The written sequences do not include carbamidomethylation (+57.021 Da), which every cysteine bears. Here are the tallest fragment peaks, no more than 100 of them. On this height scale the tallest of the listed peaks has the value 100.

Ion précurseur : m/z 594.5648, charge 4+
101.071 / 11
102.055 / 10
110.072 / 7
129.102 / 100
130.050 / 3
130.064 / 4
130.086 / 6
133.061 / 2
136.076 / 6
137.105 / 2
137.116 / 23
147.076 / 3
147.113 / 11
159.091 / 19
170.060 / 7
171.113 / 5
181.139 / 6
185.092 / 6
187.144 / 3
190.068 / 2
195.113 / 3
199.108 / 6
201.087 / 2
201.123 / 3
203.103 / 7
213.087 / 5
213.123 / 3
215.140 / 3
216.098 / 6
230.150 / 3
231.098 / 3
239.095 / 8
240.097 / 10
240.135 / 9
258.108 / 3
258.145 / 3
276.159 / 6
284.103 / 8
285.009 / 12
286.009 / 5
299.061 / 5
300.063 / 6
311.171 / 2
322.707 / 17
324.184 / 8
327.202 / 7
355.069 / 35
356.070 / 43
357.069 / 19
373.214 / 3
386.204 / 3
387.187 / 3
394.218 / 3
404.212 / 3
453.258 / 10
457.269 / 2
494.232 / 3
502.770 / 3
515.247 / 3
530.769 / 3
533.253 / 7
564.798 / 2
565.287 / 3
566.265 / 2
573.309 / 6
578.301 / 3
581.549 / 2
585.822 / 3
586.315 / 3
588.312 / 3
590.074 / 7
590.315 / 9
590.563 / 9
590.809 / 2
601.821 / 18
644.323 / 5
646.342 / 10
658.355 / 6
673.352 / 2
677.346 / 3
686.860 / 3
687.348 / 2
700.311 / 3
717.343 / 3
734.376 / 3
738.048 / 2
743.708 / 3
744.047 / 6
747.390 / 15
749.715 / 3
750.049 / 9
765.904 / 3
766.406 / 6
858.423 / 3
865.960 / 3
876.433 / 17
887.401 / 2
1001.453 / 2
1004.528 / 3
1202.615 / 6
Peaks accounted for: y1 = 147.113, y2 = 276.159, y3 = 404.212, y4 = 533.253, y5 = 646.342, y6 = 747.390, y7 = 876.433, y8 = 1004.528, y8++ = 502.770, y10 = 1202.615, y10++ = 601.821, y11++ = 658.355, y13++ = 765.904, y19+++ = 749.715, b2 = 230.150, b6 = 717.343, b9++ = 530.769, b19+++ = 743.708, y1-H2O = 129.102, y1-NH3 = 130.086, y2-H2O = 258.145, y3-H2O = 386.204, y3-NH3 = 387.187, y4-H2O = 515.247, y7-H2O = 858.423, b2-NH3 = 213.123, b6-NH3 = 700.311, b10-H2O++ = 578.301, b12-H2O++ = 677.346, precursor-NH3++++ = 590.315, internal PTK = 327.202, imm Q = 101.071, imm E = 102.055, precursor-NH3++++ isotope = 590.563, precursor-NH3++++ 2nd isotope = 590.809, b19+++ isotope = 744.047
ID: KTETQEKNTLPTKETIEQEK (prob. 0.99)
PTMs: none
Calculated mass: 2374.2227 Da
Mass error: +3.1 ppm
Cleavages seen: 14 of 19
Species: Homo sapiens
Stretches of unproven order: E3-E6, N8-T9, P11-T12

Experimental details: The sample comes from Homo sapiens. The protease used was trypsin. Fragmentation: HCD.